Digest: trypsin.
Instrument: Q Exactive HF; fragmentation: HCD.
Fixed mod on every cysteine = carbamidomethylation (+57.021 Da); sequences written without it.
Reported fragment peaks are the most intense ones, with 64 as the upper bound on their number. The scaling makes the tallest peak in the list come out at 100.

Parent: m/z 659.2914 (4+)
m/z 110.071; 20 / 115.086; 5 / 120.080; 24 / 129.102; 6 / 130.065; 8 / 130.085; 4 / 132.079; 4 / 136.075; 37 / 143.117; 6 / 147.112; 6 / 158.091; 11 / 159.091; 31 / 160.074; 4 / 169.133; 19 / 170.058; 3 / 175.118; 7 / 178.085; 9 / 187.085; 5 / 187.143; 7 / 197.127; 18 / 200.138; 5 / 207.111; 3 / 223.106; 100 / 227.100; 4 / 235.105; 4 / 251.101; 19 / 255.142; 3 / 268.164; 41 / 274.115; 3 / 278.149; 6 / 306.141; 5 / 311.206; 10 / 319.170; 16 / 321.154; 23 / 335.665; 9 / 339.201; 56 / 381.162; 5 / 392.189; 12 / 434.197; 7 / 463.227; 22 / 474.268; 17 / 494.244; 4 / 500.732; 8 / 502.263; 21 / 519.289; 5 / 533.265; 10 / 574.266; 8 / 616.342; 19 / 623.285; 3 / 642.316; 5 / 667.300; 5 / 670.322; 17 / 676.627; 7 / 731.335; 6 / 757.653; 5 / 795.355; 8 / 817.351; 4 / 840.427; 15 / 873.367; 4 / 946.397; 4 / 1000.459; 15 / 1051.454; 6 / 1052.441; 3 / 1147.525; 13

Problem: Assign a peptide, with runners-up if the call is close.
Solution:
1) SYLGWHEQGDGAWFCGLHVDSGR (0.90)

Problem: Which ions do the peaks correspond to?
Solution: 110.071 [H immonium]; 120.080 [F immonium]; 136.075 [Y immonium]; 158.091 [y1-17]; 159.091 [W immonium]; 175.118 [y1]; 223.106 [a2]; 251.101 [b2]; 319.170 [y3]; 335.665 [y6^2]; 381.162 [internal-GWH]; 434.197 [y4]; 500.732 [y9^2]; 533.265 [y5]; 574.266 [y10^2]; 667.300 [y11^2]; 670.322 [y6]; 676.627 [y18^3]; 731.335 [y13^2]; 757.653 [y20^3]; 795.355 [y21^3]; 817.351 [y15^2]; 840.427 [y8]; 1000.459 [y9]; 1051.454 [b18^2]; 1147.525 [y10]

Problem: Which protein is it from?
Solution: Assimilatory sulfite reductase (ferredoxin), chloroplastic (SIR, Q9LZ66, Arabidopsis thaliana), residues 415 to 437; number of other genes with the same peptide: 1.

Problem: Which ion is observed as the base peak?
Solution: m/z 223.106 is assigned as a2, that is, the first 2 residues (SY), charge 1+, minus CO.

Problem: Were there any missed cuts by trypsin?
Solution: It has none.